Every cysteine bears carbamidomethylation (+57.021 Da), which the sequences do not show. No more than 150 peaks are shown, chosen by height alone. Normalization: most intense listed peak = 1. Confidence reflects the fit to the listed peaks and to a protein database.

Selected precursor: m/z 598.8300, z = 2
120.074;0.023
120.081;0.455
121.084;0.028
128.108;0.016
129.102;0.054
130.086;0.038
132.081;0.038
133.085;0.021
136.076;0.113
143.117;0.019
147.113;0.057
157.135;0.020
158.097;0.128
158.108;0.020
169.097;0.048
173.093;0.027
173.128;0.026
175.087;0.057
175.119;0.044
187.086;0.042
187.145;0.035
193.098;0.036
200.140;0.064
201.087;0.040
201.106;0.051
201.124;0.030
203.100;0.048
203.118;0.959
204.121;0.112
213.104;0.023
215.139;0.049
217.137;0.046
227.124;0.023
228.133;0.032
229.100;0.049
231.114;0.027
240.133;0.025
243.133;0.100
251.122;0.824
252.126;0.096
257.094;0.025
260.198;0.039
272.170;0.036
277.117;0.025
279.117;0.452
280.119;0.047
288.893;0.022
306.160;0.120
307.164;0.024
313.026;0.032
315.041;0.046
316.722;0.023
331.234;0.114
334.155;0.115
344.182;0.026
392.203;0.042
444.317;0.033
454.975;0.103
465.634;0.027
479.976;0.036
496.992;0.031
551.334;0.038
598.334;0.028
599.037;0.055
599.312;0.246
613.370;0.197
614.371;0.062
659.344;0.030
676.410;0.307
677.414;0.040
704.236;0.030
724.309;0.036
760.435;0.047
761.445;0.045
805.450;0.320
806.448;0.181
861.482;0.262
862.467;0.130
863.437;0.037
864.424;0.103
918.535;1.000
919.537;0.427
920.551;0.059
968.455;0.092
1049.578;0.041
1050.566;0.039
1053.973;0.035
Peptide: FMLETMLALK, probable, 90%
PTMs: none; Calculated monoisotopic mass: 1195.6345 Da; Precursor error: +9.1 ppm; Share of listed intensity explained: 52%; Protein match: Nucleolar MIF4G domain-containing protein 1 (NOM1, Q5C9Z4); Location: 547-556; Taxon: Homo sapiens; Stretches of unproven order: T5-M6
Peaks accounted for:
ion	m/z
imm F	120.081
imm F+i	121.084
y1-H2O	129.102
y1-NH3	130.086
y1	147.113
int. LE-CO	215.139
int. LE	243.133
a2	251.122
a2+i	252.126
y2	260.198
b2	279.117
b2+i	280.119
y3	331.234
int. LET	344.182
b3	392.203
y4	444.317
y6	676.410
y6+i	677.414
y7	805.450
y7+i	806.448
y8	918.535
y8+i	919.537
y9	1049.578

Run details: The sample is from Homo sapiens. The protease used was trypsin. For these spectra the fragmentation method was HCD.